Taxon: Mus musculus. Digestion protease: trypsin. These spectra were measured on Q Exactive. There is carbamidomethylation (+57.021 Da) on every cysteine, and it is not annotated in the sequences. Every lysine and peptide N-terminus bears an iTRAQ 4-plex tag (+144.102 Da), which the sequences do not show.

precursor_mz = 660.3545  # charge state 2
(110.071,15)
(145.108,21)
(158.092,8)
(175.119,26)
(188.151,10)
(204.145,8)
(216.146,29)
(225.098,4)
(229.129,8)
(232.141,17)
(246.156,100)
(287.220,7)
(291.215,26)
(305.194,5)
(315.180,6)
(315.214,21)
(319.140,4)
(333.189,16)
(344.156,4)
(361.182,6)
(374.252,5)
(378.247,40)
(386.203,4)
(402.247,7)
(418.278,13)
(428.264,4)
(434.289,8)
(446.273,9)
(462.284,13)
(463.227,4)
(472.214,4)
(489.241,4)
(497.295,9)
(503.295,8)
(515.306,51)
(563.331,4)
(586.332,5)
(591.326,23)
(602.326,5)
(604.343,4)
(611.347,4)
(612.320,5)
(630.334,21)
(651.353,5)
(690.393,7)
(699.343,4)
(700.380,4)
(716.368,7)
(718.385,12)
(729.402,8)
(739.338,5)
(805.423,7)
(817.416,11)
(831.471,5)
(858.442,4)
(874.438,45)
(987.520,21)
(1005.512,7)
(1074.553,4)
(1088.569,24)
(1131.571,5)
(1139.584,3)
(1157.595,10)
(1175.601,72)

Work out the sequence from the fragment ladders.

Precursor m/z 660.3545 at 2+ works out to 1318.694 Da neutral mass.

y ions in order from the C-terminus, measured from water plus a proton (19.018):
y1 175.119: +156.101 = R
y2 246.156: +71.037 = A
y3 361.182: +115.026 = D
y4 489.241: +128.059 = Q
y5 602.326: +113.085 = L/I
y6 716.368: +114.042 = N
y7 817.416: +101.048 = T
y8 874.438: +57.022 = G
y9 987.520: +113.082 = L/I
y10 1088.569: +101.049 = T
From the end of the y ladder to the whole peptide (MH+): 231.13 = S with the terminal +144.10

b ladder (N-terminus first), start = proton (1.007):
b1 232.141: +231.134 = S with the terminal +144.10
b2 333.189: +101.048 = T
b3 446.273: +113.084 = L/I
b4 503.295: +57.022 = G
b5 604.343: +101.048 = T
b6 718.385: +114.042 = N
b7 831.471: +113.086 = L/I
b9 1074.553: +243.082 = tentatively D + Q, or E + N, or G + W, order unknown
Beyond the last b ion, up to the whole peptide (MH+, less water): 227.14 = tentatively A + R, or L/I + N, or Q + V, order unknown

The peptide that matches is STLGTNLQDAR, with a calculated mass of 1318.696 Da. Note that the steps do not separate L from I.

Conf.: 99%
Ion assignments:
cleaved tag 145.108
y1-NH3+ 158.092
y1+ 175.119
a1+ 204.145
y2-NH3+ 229.129
b1+ 232.141
y2+ 246.156
a2+ 305.194
b2-H2O+ 315.180
b2+ 333.189
y3-NH3+ 344.156
y3+ 361.182
int(LGTN) 386.203
a3+ 418.278
b3-H2O+ 428.264
b3+ 446.273
y4-NH3+ 472.214
y4+ 489.241
b4+ 503.295
b5-H2O+ 586.332
y5+ 602.326
b5+ 604.343
parent-H2O++ 651.353
a6+ 690.393
y6-NH3+ 699.343
b6-H2O+ 700.380
y6+ 716.368
b6+ 718.385
y7+ 817.416
b7+ 831.471
y8+ 874.438
y9+ 987.520
b9+ 1074.553
y10+ 1088.569